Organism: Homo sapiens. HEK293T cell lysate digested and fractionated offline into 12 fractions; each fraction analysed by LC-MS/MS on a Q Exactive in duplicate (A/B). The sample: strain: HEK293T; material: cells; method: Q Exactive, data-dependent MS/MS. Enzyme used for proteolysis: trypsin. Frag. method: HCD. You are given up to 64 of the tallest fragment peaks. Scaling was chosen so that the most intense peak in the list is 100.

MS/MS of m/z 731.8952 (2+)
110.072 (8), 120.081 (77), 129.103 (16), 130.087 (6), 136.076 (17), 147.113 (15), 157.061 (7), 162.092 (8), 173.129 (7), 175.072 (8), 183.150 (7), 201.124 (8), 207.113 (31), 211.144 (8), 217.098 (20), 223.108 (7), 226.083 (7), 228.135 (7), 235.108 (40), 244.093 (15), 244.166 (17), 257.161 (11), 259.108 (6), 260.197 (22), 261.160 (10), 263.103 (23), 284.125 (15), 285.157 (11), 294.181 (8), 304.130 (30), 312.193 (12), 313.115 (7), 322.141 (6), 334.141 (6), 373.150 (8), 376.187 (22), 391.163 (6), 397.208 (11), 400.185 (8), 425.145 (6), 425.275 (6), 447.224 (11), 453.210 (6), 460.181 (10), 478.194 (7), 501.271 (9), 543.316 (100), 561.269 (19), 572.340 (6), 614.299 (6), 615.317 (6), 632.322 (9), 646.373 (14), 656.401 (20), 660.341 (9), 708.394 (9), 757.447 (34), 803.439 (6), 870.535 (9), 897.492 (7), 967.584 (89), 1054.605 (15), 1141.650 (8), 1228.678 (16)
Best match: FSSSSPLTLPADLK, 99%
Formula: C66H107N15O22
Theoretical neutral mass: 1461.7715 Da
Mass error: +3.0 ppm
Share of listed intensity explained: 64%
From protein: E3 ubiquitin-protein ligase TTC3 (TTC3, P53804)
Residues: 452-465
Taxon: Homo sapiens
Order not fixed by the main ion series: F1-S2, P10-D12
Labelled peaks:
110.072 8 none
120.081 77 Imm-F
129.103 16 y1-H2O
130.087 6 y1-NH3
136.076 17 none
147.113 15 y1
157.061 7 int. SS-H2O
162.092 8 none
173.129 7 none
175.072 8 int. SS
183.150 7 int. PL-CO
201.124 8 none
207.113 31 a2
211.144 8 int. PL
217.098 20 b2-H2O
223.108 7 none
226.083 7 none
228.135 7 none
235.108 40 b2
244.093 15 none
244.166 17 none
257.161 11 none
259.108 6 none
260.197 22 y2
261.160 10 none
263.103 23 none
284.125 15 int. PAD
285.157 11 none
294.181 8 int. PLT-H2O
304.130 30 b3-H2O
312.193 12 int. PLT
313.115 7 none
322.141 6 b3
334.141 6 none
373.150 8 none
376.187 22 none
391.163 6 b4-H2O
397.208 11 int. LPAD
400.185 8 none
425.145 6 none
425.275 6 int. PLTL
447.224 11 none
453.210 6 none
460.181 10 none
478.194 7 b5-H2O
501.271 9 none
543.316 100 y5
561.269 19 none
572.340 6 none
614.299 6 none
615.317 6 none
632.322 9 none
646.373 14 none
656.401 20 y6
660.341 9 none
708.394 9 none
757.447 34 y7
803.439 6 none
870.535 9 y8
897.492 7 none
967.584 89 y9
1054.605 15 none
1141.650 8 y11
1228.678 16 y12